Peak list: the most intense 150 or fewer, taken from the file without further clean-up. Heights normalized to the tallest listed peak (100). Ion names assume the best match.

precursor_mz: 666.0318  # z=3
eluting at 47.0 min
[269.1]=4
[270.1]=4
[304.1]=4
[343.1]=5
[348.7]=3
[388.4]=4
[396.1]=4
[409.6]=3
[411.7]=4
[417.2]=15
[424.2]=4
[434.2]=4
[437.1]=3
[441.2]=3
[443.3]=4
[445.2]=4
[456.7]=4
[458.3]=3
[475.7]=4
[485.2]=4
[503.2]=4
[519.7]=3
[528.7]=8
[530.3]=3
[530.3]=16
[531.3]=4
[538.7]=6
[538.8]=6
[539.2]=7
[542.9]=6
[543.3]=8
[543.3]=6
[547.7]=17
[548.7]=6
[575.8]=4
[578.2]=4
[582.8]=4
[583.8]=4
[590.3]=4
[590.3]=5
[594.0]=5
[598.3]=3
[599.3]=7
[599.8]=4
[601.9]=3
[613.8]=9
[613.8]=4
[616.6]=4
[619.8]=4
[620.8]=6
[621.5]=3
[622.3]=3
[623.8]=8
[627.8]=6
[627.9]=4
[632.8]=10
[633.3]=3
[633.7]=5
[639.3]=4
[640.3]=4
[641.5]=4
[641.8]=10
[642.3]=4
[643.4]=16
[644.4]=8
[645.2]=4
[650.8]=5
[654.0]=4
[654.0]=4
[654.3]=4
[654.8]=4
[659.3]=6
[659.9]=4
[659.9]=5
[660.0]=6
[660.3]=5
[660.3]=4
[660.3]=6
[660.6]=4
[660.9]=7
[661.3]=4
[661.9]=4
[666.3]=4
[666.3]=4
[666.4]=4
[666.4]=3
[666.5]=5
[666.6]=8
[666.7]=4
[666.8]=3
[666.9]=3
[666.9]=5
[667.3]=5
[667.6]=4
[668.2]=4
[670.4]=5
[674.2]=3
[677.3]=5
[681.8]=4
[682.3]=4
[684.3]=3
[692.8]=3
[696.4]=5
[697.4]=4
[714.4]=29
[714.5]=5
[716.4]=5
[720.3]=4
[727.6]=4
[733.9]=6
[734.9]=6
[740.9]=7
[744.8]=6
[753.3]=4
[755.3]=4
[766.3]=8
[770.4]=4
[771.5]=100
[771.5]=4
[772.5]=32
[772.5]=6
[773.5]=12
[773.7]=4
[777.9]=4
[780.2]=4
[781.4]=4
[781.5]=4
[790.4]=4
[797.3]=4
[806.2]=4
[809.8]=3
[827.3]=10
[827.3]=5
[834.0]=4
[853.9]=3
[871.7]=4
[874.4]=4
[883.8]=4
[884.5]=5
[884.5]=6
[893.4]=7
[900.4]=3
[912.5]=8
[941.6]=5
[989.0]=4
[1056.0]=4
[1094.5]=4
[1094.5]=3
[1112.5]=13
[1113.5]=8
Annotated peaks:
y3 +LER 417.2
y4 +L 530.3
y5 +L 643.4
y6 +A 714.4
y7 +G 771.5
y8 +L 884.5
y9 +G 941.6
b6 639.3
b12^2+ 528.7
b13 +G 1112.5
b13-H2O^2+ 547.7
b15-H2O^2+ 632.8
b15^2+ or y14-H2O^2+ 641.8
y4 M+1 531.3
y5 M+1 644.4
b13 M+1 1113.5
Candidates, best first:
* LAFHAVGGGTGSGLGALLLER: firm, 99%
Modified residues: none
Molecular formula: C89H146N26O26
Error: -8.3 ppm
Measured neutral mass: 1995.074 Da

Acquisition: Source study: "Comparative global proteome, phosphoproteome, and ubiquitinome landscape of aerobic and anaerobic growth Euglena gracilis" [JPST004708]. organism=Euglena gracilis. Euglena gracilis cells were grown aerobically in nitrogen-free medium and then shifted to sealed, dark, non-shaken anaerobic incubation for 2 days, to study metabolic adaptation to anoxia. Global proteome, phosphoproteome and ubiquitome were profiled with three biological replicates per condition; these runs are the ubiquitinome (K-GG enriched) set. Experimental condition: strain: NIES-48; material: cells; treatment: anaerobic (sealed, dark, no shaking, 2 days); medium: nitrogen-free modified Cramer-Myers medium pH 3.5; extract: K-epsilon-GG ubiquitin remnant peptide enrichment; method: timsTOF HT, 60 min gradient, DDA. Cleavage enzyme: trypsin. Fragment masses are of low resolution, good to about 0.5 m/z.